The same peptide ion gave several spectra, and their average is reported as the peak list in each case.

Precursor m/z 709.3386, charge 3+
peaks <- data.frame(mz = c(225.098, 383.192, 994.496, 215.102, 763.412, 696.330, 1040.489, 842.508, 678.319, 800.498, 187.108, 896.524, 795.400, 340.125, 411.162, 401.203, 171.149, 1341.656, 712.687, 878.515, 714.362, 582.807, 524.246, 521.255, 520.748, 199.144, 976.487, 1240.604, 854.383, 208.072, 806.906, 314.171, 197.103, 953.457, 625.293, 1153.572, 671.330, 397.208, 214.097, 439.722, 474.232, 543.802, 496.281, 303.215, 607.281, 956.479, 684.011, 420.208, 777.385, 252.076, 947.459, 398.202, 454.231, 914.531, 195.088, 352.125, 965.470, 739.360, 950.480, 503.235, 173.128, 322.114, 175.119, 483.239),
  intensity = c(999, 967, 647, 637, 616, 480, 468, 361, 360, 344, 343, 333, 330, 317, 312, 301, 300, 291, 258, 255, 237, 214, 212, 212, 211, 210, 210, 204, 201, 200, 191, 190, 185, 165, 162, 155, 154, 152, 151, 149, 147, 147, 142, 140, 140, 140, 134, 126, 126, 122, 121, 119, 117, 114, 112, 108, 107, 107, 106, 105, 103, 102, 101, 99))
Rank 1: SHDALTAVT(ph)SLSVDKTSGEK
Certainty: moderate, 75%
Next best: SHDALTAVTS(ph)LSVDKTSGEK - very low, 25%
Positional isomers that this scan does not fully resolve.
From protein: Large ribosomal subunit protein bL32 (rpmF, P0A7N4)
Residues: 18-37
Fragment assignments, assuming the first: 225.098 (b2) | 696.330 (b7) | 678.319 (b7-18) | 795.400 (b8) | 340.125 (b3) | 411.162 (b4) | 401.203 (int DALT) | 524.246 (b5) | 521.255 (y5) | 197.103 (a2) | 625.293 (b6) | 439.722 (b9-98^2+) | 607.281 (b6-18) | 420.208 (y4) | 777.385 (b8-18) | 398.202 (b8^2+) | 352.125 (int AVT(ph)) | 965.470 (b10-98) | 950.480 (y9) | 322.114 (b3-18) | 483.239 (b10-98^2+)

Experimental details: Material from Escherichia coli was analysed. Peptides were fragmented with HCD.